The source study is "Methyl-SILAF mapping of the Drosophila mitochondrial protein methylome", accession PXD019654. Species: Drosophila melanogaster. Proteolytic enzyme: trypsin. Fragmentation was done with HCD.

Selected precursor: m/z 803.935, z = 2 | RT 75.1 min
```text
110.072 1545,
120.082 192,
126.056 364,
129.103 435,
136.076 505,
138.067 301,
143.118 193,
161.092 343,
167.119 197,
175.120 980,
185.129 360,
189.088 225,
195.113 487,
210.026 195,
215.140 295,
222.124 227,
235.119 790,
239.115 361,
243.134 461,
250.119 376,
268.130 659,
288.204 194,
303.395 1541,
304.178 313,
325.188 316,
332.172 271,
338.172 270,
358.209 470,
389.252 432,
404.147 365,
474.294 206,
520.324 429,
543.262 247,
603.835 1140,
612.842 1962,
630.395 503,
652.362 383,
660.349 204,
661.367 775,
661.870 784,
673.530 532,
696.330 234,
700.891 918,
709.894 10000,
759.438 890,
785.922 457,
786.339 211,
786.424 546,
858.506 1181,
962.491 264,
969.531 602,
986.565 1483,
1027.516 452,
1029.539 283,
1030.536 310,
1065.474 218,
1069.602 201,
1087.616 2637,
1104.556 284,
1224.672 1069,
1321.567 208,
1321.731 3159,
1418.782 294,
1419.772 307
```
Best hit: STPPHTQVEQITLR - 99%
Chemical formula: C69H115N21O23; Backbone bonds with an ion: 11 of 13; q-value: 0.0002; Observed mass: 1605.855 Da; Cleavage: one end was not made by the enzyme; Residues whose order the peaks leave open: S1-T2, Q10-I11
Peak labels:
* 175.120 = y1
* 288.204 = y2
* 389.252 = y3
* 630.395 = y5
* 759.438 = y6
* 858.506 = y7
* 986.565 = y8
* 1087.616 = y9
* 1224.672 = y10
* 612.842 = y10++
* 1321.731 = y11
* 661.367 = y11++
* 1418.782 = y12
* 709.894 = y12++
* 189.088 = b2
* 969.531 = y8-NH3
* 1069.602 = y9-H2O
* 603.835 = y10-H2O++
* 652.362 = y11-H2O++
* 700.891 = y12-H2O++
* 268.130 = b3-H2O
* 161.092 = a2
* 167.119 = internal PP-CO
* 195.113 = internal PP
* 215.140 = internal IT
* 235.119 = internal PH
* 239.115 = internal HT
* 332.172 = internal PPH
* 660.349 = internal PPHTQV
* 110.072 = imm H
* 661.870 = y11++ isotope